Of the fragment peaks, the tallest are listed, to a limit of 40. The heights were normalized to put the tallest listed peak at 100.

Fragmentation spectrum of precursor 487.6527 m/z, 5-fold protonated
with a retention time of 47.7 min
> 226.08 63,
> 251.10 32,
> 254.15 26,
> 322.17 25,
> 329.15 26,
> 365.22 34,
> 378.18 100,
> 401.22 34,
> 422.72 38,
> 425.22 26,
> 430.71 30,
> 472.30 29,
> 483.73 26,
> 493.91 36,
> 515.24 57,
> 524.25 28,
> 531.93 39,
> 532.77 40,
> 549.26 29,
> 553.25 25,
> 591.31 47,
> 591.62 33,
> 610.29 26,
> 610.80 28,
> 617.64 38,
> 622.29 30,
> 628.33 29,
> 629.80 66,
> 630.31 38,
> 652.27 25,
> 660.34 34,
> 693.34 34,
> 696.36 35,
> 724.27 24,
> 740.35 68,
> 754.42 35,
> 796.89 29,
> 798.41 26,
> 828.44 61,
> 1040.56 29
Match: ASLANIGSQIGDRDHATVLHAC[+57.0215]K
How sure: high, 90%
Molecular formula: C101H168N34O34S
Calculated monoisotopic mass: 2433.2183 Da
Bonds covered: 6 of 22
Protein's organism: Flavobacterium johnsoniae
Neutral mass: 2433.227 Da
Residues whose order the peaks leave open: A1-Q9, G11-A16, T17-V18, A21-K23
Peak identities: 378.18 y3; 740.35 y13++; 828.44 y7; 515.24 y4; 493.91 y13+++; 696.36 b8-H2O; 628.33 y5; 796.89 y14++; 254.15 b3-H2O

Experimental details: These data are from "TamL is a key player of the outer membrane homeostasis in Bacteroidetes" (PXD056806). The analysed material came from Flavobacterium johnsoniae. Recorded for this sample: medium: CYE medium. Cleaved with trypsin. Spectra from timsTOF Pro.